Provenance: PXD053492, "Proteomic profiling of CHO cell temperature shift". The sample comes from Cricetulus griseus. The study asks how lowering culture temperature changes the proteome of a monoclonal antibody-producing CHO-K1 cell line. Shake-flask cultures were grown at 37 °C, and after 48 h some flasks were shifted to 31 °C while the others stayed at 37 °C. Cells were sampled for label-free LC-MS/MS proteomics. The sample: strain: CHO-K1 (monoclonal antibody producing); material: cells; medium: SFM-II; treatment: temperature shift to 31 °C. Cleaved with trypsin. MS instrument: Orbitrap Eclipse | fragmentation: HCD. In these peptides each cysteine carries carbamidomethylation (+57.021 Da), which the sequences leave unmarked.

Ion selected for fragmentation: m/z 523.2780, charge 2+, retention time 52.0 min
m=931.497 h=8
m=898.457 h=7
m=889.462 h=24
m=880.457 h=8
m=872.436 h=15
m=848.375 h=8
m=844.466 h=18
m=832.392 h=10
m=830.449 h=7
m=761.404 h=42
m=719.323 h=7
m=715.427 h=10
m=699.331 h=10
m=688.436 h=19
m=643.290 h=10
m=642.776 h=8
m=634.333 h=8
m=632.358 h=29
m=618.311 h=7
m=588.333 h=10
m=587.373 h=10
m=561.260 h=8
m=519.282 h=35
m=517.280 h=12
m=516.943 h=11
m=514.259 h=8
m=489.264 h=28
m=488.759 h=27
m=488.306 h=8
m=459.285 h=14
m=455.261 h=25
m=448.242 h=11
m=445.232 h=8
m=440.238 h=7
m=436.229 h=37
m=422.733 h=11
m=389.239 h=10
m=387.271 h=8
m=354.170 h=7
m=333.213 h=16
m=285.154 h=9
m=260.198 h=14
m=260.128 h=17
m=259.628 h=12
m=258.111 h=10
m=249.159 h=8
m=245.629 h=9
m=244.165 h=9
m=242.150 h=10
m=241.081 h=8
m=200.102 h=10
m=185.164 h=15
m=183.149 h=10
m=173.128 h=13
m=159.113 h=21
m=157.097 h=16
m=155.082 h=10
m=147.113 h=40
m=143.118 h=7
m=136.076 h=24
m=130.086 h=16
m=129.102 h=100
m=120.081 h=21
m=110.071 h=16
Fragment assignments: 129.10 (a(2)) | 130.09 (y(1)-NH3) | 147.11 (y(1)) | 157.10 (b(2)) | 258.11 (int(QE)) | 285.15 (b(3)) | 333.21 (y(3)) | 436.23 (y(8)-H2O^2+) | 445.23 (y(8)^2+) | 448.24 (y(4)) | 519.28 (y(5)) | 632.36 (y(6)) | 761.40 (y(7)) | 872.44 (y(8)-NH3) | 889.46 (y(8))
First choice: GVQEIADSVK
Estimated probability: 0.99
Close rivals: none found
Elemental formula: C44H76N12O17 | Calculated mass: 1044.5451 Da | Matched intensity: 41% | Cleavages seen: 7 of 9 | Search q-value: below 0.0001 | Observed mass: 1044.541 Da